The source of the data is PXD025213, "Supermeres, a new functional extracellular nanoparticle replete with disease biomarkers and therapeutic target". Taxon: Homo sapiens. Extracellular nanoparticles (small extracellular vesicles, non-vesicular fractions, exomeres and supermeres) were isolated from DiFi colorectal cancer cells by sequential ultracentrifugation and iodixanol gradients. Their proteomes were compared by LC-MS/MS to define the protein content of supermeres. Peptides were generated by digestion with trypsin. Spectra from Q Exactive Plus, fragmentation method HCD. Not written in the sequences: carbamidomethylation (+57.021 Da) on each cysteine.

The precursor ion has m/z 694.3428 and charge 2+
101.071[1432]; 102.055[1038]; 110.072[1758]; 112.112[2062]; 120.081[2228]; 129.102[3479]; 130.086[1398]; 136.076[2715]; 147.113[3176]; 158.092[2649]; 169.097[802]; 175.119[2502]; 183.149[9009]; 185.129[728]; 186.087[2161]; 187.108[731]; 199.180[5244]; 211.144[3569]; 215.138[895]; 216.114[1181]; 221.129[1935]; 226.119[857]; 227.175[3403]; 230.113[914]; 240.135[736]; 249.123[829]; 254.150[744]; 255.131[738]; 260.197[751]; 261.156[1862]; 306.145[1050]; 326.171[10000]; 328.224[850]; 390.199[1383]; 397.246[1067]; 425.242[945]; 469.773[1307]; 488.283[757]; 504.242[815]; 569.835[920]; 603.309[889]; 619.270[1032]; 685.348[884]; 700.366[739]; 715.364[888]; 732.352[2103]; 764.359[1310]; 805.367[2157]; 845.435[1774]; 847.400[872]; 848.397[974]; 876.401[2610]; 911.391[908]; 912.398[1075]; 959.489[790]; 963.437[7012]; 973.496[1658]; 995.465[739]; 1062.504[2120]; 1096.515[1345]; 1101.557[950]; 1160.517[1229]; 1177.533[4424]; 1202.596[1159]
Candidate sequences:
1) [+26.0157]-ALDVSASDDEIAR	leaning
Observed mass: 1386.671 Da
Fragment assignments:
| m/z | ion |
|---|---|
| 326.171 | b3 |
| 183.149 | a2 |
| 963.437 | y9 |
| 1177.533 | y11 |
| 211.144 | b2 |
| 158.092 | y1-17 |
| 876.401 | y8 |
| 175.119 | y1 |
| 805.367 | y7 |
| 1062.504 | y10 |
| 397.246 | a4 |
| 102.055 | imm(E) |
| 425.242 | b4 |
| 603.309 | y5 |
| 169.097 | int VS-18 |
| 488.283 | y4 |
| 187.108 | int VS |
| 185.129 | int IA |